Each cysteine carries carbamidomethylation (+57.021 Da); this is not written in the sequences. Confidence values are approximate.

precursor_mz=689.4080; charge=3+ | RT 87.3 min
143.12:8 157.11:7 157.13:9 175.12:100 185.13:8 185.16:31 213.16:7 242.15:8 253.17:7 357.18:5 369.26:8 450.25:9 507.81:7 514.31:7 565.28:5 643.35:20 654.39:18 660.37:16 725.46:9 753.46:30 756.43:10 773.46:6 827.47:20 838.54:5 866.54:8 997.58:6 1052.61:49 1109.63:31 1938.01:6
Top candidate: VIRDGIVLADGLAIESLRR
Confidence: 0.99
Mods: none; Calculated monoisotopic mass: 2065.2008 Da; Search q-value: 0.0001; Order not fixed by the main ion series: V1-I2, D4-I6, L8-D10, L12-A13, I14-R18
Ions assigned: 157.11 y1-H2O, 157.13 int(LA-CO), 175.12 y1, 185.13 int(LA), 185.16 a2, 213.16 b2, 242.15 int(GLA), 357.18 int(LADG), 369.26 b3, 507.81 y9^2, 514.31 y4-NH3, 643.35 y5-NH3, 654.39 b6, 753.46 b7, 756.43 y6-NH3, 773.46 y6, 827.47 y7-NH3, 997.58 y9-NH3, 1052.61 b10, 1109.63 b11

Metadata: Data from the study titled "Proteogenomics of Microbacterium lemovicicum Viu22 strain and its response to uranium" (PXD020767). In terms of species, the sample is from Microbacterium sp. LEw-1055. The sample: strain: Viu22. Cleaved with trypsin. Instrument used: Q Exactive HF.